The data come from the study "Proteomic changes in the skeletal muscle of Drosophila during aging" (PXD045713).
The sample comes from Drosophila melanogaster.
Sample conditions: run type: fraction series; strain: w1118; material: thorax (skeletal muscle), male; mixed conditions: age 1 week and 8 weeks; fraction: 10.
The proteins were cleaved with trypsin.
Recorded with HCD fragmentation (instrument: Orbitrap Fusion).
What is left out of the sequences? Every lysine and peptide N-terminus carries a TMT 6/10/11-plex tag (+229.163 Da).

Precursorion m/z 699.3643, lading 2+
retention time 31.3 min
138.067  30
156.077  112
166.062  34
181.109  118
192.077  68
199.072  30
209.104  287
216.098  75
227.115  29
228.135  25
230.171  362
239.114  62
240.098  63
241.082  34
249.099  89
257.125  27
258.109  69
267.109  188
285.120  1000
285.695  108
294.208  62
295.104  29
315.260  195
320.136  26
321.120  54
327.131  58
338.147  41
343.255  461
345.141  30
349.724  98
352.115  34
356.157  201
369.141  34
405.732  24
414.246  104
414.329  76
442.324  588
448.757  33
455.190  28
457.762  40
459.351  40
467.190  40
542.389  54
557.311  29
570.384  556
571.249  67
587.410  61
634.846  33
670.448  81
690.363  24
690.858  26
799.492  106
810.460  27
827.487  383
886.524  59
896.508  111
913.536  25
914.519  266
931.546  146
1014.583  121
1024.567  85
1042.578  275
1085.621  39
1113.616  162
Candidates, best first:
* LVQQESQAHE (prob. 99%)
Formula: C56[13C]4H97N16[15N]O21 | Calculated monoisotopic mass: 1396.7149 Da | Intensity explained: 80% | Backbone bonds with an ion: 7 of 9 | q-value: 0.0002 | Source protein: GH09623p (Dmel\CG6330, Q9VBA0) | Residues: 359-368 | Observed mass: 1396.714 Da | Residues whose order the peaks leave open: Q4-E5, H9-E10
Assignments: 181.109 internal-AH-CO; 209.104 internal-AH; 216.098 internal-SQ; 228.135 internal-VQ; 230.171 tag ion; 240.098 internal-QE-H2O; 257.125 internal-QQ; 258.109 internal-QE; 267.109 y(2)-H2O; 285.120 y(2); 315.260 a(1); 327.131 internal-QES-H2O; 338.147 y(3)-H2O; 343.255 b(1); 345.141 internal-QES; 356.157 y(3); 414.329 a(2); 442.324 b(2); 467.190 y(4)-NH3; 542.389 a(3); 570.384 b(3); 571.249 y(5); 690.363 parent-H2O++; 690.858 parent-NH3++; 799.492 a(5); 810.460 b(5)-NH3; 827.487 b(5); 886.524 a(6); 896.508 b(6)-H2O; 914.519 b(6); 1014.583 a(7); 1024.567 b(7)-H2O; 1042.578 b(7); 1085.621 a(8); 1113.616 b(8)